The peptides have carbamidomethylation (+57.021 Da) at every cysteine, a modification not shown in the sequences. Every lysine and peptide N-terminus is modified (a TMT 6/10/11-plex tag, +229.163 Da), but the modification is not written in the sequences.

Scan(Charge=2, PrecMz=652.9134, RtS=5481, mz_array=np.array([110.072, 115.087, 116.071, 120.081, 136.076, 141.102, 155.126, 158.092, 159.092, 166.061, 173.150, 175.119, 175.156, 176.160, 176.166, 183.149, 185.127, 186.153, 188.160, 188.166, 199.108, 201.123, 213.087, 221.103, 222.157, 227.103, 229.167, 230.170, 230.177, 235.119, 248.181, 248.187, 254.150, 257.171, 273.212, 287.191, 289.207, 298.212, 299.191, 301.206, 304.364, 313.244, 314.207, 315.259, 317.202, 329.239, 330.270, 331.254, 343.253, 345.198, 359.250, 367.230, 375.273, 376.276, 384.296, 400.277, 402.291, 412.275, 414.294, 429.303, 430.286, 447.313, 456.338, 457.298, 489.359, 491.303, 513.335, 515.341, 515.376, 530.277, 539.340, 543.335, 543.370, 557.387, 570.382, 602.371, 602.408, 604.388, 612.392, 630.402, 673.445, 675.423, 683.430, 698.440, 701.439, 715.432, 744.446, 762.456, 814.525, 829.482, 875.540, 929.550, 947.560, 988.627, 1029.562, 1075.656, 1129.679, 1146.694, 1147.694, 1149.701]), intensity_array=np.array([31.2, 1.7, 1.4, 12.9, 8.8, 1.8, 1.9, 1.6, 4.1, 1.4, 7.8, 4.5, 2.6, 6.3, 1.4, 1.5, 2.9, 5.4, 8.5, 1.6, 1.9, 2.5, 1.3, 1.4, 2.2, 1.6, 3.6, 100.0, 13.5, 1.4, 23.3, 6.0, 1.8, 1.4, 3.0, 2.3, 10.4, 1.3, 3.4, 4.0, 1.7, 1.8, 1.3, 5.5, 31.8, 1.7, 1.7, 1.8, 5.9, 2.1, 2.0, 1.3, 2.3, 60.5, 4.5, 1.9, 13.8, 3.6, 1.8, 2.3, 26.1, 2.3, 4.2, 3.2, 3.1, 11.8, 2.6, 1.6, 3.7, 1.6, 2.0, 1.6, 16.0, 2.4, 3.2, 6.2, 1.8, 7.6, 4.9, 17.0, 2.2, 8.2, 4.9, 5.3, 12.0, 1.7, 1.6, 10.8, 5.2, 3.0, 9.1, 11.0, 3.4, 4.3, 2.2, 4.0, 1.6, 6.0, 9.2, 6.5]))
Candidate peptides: {"SILSALDK": 0.99}
Mods: only the fixed ones; Calculated mass: 1303.8117 Da; Mass error: +0.4 ppm; Share of listed intensity explained: 57%; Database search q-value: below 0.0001; Species: Homo sapiens; Neutral mass: 1303.812 Da; Order taken from the database: none
What each peak is: 376.276 (y1), 491.303 (y2), 604.388 (y3), 675.423 (y4), 762.456 (y5), 875.540 (y6), 988.627 (y7), 317.202 (b1), 430.286 (b2), 543.370 (b3), 630.402 (b4), 701.439 (b5), 814.525 (b6), 929.550 (b7), 359.250 (y1-NH3), 744.446 (y5-H2O), 412.275 (b2-H2O), 612.392 (b4-H2O), 683.430 (b5-H2O), 289.207 (a1), 402.291 (a2), 515.376 (a3), 602.408 (a4), 673.445 (a5), 185.127 (int(AL)), 201.123 (int(LS)), 314.207 (int(ILS)), 230.170 (intact tag)
Likely also present: VQLQMAELVTTHK (3+), giving 457.298 (b2), 513.335 (y2), 570.382 (b3), 698.440 (b4), 715.432 (y4), 829.482 (b5), 1029.562 (b7)

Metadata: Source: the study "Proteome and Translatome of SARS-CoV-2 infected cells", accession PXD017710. Source species: Homo sapiens. Sample details: run type: fraction series; material: cells; fraction: 6. The protease used was trypsin. The fragmentation method was HCD, and the measurements were made on Q Exactive HF.